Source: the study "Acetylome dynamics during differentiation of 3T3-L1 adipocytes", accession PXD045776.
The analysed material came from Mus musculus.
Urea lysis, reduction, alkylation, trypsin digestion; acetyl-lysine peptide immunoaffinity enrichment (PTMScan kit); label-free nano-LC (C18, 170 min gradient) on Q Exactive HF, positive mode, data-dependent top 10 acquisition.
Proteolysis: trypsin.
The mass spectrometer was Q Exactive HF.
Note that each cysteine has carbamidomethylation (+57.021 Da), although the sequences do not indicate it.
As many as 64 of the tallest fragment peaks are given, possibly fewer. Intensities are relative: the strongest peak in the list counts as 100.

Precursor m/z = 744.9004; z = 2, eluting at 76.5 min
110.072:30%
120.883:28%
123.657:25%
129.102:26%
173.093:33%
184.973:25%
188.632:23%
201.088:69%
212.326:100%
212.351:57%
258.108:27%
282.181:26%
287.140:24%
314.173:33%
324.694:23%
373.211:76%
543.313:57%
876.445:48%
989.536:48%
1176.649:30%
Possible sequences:
1. AELSVIFADK[+42.0106]PEK - very strong
PTMs: acetylation on K10 | Calculated mass: 1487.7872 Da | Mass error: -0.6 ppm | Intensity explained: 48% | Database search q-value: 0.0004 | From protein: Long-chain-fatty-acid--CoA ligase 1 (Acsl1, P41216)
Peak assignments:
- y3+, 373.211
- b2+, 201.088
- y4+, 543.313
- y8+, 989.536
- y7+, 876.445
- a2+, 173.093
- b3+, 314.173
- y1-H2O+, 129.102